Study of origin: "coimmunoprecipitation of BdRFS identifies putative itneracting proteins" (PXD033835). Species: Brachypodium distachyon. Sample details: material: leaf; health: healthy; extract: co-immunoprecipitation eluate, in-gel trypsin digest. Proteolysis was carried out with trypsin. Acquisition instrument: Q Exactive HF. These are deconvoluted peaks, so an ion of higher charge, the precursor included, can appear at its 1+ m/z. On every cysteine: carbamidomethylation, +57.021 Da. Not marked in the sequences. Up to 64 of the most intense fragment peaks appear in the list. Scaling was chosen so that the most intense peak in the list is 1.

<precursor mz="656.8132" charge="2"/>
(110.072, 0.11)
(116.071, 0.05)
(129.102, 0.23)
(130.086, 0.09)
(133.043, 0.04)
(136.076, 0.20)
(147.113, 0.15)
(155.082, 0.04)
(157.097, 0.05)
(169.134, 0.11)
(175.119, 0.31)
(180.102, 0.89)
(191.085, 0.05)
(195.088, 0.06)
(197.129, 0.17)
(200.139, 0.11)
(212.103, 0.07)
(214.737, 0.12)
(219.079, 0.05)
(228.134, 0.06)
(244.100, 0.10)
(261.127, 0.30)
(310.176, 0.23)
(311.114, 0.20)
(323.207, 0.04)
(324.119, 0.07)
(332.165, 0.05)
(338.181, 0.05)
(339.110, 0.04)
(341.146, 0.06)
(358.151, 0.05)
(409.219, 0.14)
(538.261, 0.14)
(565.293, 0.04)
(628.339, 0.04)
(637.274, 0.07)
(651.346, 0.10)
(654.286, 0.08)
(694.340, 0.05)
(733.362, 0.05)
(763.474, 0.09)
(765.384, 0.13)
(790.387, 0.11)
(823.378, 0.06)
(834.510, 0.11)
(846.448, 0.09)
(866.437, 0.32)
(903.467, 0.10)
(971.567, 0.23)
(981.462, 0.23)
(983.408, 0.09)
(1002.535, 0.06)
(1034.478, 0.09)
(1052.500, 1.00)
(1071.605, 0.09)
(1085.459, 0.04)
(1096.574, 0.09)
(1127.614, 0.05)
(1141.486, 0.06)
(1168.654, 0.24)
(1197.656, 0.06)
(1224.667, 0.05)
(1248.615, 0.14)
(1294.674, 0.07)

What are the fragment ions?
m/z 175.119: y1
m/z 338.181: y2
m/z 409.219: y3
m/z 538.261: y4
m/z 651.346: y5
m/z 765.384: y6
m/z 866.437: y7
m/z 981.462: y8
m/z 1052.500: y9
m/z 261.127: b2
m/z 332.165: b3
m/z 197.129: b2-CH4SO
m/z 136.076: Imm-Y

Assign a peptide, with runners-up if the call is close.
LM[Oxidation]ADTNLEAYR
Est. probability: 99%

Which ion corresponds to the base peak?
m/z 1052.500 is assigned as y9, that is, the last 9 residues (ADTNLEAYR), charge 1+.